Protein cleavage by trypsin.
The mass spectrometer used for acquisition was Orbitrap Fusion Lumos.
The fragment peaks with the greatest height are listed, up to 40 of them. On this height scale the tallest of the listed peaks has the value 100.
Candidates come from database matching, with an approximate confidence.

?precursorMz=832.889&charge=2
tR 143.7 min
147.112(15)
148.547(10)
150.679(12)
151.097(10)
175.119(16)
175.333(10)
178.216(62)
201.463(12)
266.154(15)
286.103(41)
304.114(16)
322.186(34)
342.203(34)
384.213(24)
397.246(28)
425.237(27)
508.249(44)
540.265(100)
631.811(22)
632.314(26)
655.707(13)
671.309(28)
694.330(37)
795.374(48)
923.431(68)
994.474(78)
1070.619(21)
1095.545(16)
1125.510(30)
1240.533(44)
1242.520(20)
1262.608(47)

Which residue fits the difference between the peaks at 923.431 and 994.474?
gap=71.043; residue=alanine (A); residue mass=71.037

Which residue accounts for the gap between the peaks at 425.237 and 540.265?
The two peaks differ by 115.028; this matches aspartate (D), residue mass 115.027.

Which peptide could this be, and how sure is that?
1. [Gln->pyro-Glu]-QSLLDMAQTWGEFR [very high, 99%]

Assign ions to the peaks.
y1 175.119; y2 322.186; int. LLD 342.203; a4 397.246; b4 425.237; y4 508.249; b5 540.265; b6 671.309; y5 694.330; y6 795.374; y7 923.431; y8 994.474; y9 1125.510; y10 1240.533

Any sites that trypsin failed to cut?
Zero.

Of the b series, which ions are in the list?
b4, b5 and b6.